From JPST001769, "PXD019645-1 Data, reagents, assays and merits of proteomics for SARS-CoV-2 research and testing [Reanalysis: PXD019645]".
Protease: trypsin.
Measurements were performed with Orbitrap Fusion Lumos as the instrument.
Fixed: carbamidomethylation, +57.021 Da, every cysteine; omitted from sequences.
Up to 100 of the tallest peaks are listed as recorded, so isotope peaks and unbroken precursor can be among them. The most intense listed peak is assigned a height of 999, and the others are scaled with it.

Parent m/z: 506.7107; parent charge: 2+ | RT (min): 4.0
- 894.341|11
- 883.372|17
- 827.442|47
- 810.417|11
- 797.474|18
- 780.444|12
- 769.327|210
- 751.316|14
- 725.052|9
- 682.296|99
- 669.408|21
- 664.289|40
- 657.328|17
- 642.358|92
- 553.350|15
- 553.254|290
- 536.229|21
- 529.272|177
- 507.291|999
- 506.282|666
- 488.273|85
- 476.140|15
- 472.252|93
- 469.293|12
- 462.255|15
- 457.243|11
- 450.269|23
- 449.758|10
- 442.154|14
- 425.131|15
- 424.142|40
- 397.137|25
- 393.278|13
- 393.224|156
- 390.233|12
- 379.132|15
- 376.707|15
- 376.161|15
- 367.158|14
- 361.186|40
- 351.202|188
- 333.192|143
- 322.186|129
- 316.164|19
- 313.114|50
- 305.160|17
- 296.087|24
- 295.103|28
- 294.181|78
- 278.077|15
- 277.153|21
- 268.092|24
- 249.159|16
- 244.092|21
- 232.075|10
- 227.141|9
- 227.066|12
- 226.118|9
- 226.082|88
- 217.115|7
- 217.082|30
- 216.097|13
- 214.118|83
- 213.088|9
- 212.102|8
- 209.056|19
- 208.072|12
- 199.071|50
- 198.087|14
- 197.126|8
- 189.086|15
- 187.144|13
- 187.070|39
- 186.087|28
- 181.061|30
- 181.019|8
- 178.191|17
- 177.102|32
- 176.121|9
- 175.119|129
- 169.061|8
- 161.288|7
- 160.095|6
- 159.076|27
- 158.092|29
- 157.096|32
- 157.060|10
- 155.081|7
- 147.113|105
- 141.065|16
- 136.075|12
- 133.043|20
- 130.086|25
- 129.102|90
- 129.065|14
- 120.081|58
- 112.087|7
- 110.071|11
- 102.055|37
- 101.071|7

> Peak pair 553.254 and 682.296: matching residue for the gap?
gap=129.042; residue=glutamate (E); residue mass=129.043

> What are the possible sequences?
  ENSECAFR (99%)

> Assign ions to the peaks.
175.119 y1; 322.186 y2; 393.224 y3; 553.254 y4; 682.296 y5; 769.327 y6; 883.372 y7; 244.092 b2; 158.092 y1-17; 305.160 y2-17; 536.229 y4-17; 664.289 y5-18; 751.316 y6-18; 376.161 y6-18^2; 226.082 b2-18; 227.066 b2-17; 313.114 b3-18; 442.154 b4-18; 102.055 a1; 216.097 a2; 112.087 immonium R-17; 120.081 immonium F; 133.043 immonium C(cam); 176.121 y1 isotope

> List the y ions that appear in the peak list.
y1, y2, y3, y4, y5, y6 and y7.